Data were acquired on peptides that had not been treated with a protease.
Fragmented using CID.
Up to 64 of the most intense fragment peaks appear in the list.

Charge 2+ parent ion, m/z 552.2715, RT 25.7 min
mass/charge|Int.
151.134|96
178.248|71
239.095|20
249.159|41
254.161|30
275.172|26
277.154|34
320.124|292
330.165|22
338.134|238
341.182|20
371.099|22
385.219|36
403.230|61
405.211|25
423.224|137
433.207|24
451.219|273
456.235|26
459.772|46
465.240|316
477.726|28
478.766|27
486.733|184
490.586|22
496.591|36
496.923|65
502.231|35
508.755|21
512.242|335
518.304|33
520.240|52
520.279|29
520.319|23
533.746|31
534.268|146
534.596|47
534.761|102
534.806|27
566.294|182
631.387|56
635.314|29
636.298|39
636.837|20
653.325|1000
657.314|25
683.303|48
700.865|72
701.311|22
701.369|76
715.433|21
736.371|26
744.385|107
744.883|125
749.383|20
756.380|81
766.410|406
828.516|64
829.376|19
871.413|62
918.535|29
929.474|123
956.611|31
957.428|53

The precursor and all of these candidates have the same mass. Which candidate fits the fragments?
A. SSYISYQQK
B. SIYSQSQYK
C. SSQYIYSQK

Candidate A. Match counts for b and y ions: 13 for A, 4 for B and 6 for C.

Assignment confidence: high
Fragment ions: int. YI-CO = 249.159, y2 = 275.172, int. YI = 277.154, b3-H2O = 320.124, b3 = 338.134, y3-H2O = 385.219, y3 = 403.230, a4 = 423.224, b4-H2O = 433.207, b4 = 451.219, y7-H2O^2+ = 456.235, y7^2+ = 465.240, y8^2+ = 508.755, b5-H2O = 520.240, y4 = 566.294, y5-H2O = 635.314, y5-NH3 = 636.298, y5 = 653.325, b6-H2O = 683.303, b6 = 701.311, y6-NH3 = 749.383, y6 = 766.410, b7 = 829.376, y7 = 929.474, b8 = 957.428